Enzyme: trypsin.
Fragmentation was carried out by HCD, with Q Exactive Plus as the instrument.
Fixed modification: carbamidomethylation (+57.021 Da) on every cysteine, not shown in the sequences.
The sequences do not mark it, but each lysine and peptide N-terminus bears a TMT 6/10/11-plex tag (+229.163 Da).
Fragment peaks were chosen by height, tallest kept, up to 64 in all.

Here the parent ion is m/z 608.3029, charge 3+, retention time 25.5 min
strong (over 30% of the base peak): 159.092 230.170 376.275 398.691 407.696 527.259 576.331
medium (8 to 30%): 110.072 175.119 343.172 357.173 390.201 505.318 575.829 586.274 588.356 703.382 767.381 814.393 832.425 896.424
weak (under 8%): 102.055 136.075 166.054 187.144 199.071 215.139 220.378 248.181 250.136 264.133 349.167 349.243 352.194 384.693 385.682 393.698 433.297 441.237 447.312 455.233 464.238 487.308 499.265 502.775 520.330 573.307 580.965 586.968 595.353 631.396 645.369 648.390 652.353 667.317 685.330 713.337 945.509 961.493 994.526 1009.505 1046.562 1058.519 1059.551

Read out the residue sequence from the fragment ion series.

Taking the precursor at m/z 608.3029 with its charge of 3+, we get a neutral mass of 1821.887 Da.

y series read C-terminus first; origin at water plus a proton (19.018):
y1 376.275: +357.257 = K(+229.16)
y2 505.318: +129.043 = E
y3 652.353: +147.035 = M(+15.99)
y4 767.381: +115.028 = D
y5 896.424: +129.043 = E
y6 1009.505: +113.081 = L/I
Step from the last y ion to MH+: 813.39 = a gap that this step does not resolve

The b series is read from the N-terminus and starts from a proton (1.007):
b1 390.201: +389.194 = C(+57.02) with the terminal +229.16
b2 527.259: +137.058 = H
b3 713.337: +186.078 = W
b4 814.393: +101.056 = T

The matching sequence is CHWTLEDM[Oxidation]EK, which has a calculated mass of 1821.880 Da. The steps do not tell L from I, so the letters chosen there are not shown by the ladders.

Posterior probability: 0.99
Peak annotations: immonium W 159.092; b2 527.259; b4^2 407.696; b4-H2O^2 398.691; whole tag 230.170; y1 376.275; y2 505.318; b3^2 357.173; y4-CH4SO 703.382; y3-CH4SO 588.356; y5-CH4SO 832.425; y4 767.381; b7^2 586.274; b1 390.201; b4 814.393; immonium H 110.072; y5 896.424; y3 652.353; b5^2 464.238; b5-H2O^2 455.233; TL internal 215.139; a2 499.265; TL-CO internal 187.144; prec-CH4SO^3 586.968; b2^2 264.133; b3 713.337; y6-CH4SO 945.509; y2-H2O 487.308; immonium E 102.055; y7-CH4SO 1046.562; y6 1009.505